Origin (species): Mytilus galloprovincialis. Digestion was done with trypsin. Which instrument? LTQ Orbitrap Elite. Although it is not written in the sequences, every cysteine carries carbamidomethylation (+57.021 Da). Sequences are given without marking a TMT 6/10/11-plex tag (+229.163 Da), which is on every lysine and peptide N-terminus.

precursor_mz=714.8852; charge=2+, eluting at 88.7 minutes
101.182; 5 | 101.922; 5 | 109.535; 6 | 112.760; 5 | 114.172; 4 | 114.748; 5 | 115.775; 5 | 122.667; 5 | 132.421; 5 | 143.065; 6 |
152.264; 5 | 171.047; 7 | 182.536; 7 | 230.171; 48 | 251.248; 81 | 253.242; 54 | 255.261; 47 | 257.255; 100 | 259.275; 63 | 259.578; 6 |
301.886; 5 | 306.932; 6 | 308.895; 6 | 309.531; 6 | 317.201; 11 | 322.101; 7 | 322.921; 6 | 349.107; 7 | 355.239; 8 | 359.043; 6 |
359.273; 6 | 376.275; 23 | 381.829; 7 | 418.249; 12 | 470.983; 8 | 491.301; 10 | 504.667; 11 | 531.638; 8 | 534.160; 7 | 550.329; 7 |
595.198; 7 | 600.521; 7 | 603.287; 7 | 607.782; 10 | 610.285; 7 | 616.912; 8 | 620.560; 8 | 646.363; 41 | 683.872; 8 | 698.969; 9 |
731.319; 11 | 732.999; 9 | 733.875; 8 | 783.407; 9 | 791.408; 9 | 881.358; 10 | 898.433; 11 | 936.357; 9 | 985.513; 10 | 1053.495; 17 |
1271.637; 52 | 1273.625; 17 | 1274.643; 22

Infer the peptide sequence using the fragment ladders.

Taking the precursor at m/z 714.8852 with its charge of 2+, we get a neutral mass of 1427.756 Da.

Starting from water plus a proton (19.018), the y series reads from the C-terminus:
y1 376.275: +357.257 = K(+229.16)
y2 491.301: +115.026 = D
y4 783.407: +292.106 = a mass that would fit E + Y
y5 898.433: +115.026 = D
The whole peptide (MH+) lies 530.33 above the last y ion, matching an unresolved gap

b series, reading in from the N-terminus, initial value a proton (1.007):
b1 317.201: +316.194 = S with the terminal +229.16
b2 418.249: +101.048 = T
b4 646.363: +228.114 = a mass that would fit D + L/I, or E + V
b(n) 1053.495: +407.132 = an unresolved gap
What is left from the last b ion to MH+ less water: 357.26 = K(+229.16)

Between the cleavages of b 418.249 and y 898.433, by the precursor mass: 113.09 = L/I

From these steps alone: STLD{292.106}DK. Mass does not tell L from I, so L stands for either.

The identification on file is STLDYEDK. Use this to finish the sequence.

292.106 Da is YE, whose residues add up to 292.106.
Peptide mass: 1427.755 Da (calculated).

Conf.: 0.99
Interpreted peaks: 230.171 = whole tag | 646.363 = b4 | 376.275 = y1 | 1053.495 = b7 | 418.249 = b2 | 898.433 = y5 | 317.201 = b1 | 491.301 = y2 | 791.408 = b5-H2O | 783.407 = y4